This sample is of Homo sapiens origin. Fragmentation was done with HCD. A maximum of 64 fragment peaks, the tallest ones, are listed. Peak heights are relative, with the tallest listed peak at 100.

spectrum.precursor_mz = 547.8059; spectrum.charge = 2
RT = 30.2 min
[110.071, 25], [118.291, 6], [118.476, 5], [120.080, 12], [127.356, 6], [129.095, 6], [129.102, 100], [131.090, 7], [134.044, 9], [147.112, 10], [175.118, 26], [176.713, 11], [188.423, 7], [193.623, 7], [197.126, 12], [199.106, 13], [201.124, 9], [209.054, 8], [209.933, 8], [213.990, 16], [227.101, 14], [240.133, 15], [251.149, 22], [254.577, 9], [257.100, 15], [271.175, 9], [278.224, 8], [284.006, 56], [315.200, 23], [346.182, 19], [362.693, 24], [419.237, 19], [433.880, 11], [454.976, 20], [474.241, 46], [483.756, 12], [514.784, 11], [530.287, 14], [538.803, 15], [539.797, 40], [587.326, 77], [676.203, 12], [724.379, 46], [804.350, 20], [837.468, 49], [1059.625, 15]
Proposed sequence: KELHIQGNR [99%]
Monoisotopic mass: 1093.5992 Da
Annotation: 110.071 -> imm H | 175.118 -> y1 | 240.133 -> b2-18 | 251.149 -> internal LH | 346.182 -> y3 | 362.693 -> y6^2 | 419.237 -> y7^2 | 474.241 -> y4 | 483.756 -> y8^2 | 538.803 -> precursor-18^2 | 587.326 -> y5 | 724.379 -> y6 | 837.468 -> y7